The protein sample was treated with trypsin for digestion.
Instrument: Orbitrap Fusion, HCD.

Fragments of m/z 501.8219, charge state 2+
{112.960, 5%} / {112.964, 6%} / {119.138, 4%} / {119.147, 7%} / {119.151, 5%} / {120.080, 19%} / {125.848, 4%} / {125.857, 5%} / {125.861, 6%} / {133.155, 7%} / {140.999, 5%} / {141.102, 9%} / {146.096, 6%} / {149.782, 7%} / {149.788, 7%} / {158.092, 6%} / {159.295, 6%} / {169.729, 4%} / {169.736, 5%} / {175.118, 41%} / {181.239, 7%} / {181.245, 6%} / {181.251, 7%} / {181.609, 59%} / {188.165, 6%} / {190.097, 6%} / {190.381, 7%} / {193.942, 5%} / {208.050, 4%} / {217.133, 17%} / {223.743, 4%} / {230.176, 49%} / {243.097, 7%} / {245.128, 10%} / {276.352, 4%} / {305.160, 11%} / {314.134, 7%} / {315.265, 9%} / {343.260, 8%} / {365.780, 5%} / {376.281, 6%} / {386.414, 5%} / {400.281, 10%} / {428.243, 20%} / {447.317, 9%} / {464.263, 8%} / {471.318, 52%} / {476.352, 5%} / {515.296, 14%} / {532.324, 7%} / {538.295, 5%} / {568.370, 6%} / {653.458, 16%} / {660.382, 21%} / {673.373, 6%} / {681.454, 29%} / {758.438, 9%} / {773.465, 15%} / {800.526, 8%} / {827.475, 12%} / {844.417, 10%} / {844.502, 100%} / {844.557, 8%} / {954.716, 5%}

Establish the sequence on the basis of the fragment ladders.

The precursor at m/z 501.8219 with charge 2+ has a neutral mass of 1001.629 Da.

In the y series, reading runs from the C-terminus and begins at water plus a proton (19.018):
y1 175.118: +156.100 = R
y 532.324: +357.206 = a gap of unknown composition
y 660.382: +128.058 = a gap that may be Q, or A + G (this step gives no order)
MH+ minus the last y ion: 342.25 = L/I with the terminal +229.16

b series, read from the N-terminus, starting from a proton (1.007):
b1 343.260: +342.253 = L/I with the terminal +229.16
b2 400.281: +57.021 = G
b3 471.318: +71.037 = A
b4 568.370: +97.052 = P
b5 681.454: +113.084 = L/I
MH+ - H2O - last b ion: 303.17 = a gap that may be F + R (this step gives no order)

The complement of y 175.118 lies 147.07 from b 681.454: F

Record: peptide (tmt)-IGAPLFR, matched; mass 1001.622 Da, calculated. The ladders do not distinguish L from I.

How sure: fairly high, 95%
Ion assignments: 120.080 -> imm(F), 158.092 -> y1-NH3, 175.118 -> y1, 305.160 -> y2-NH3, 315.265 -> a1, 343.260 -> b1, 400.281 -> b2, 471.318 -> b3, 515.296 -> y4-NH3, 532.324 -> y4, 568.370 -> b4, 653.458 -> a5, 660.382 -> y6, 681.454 -> b5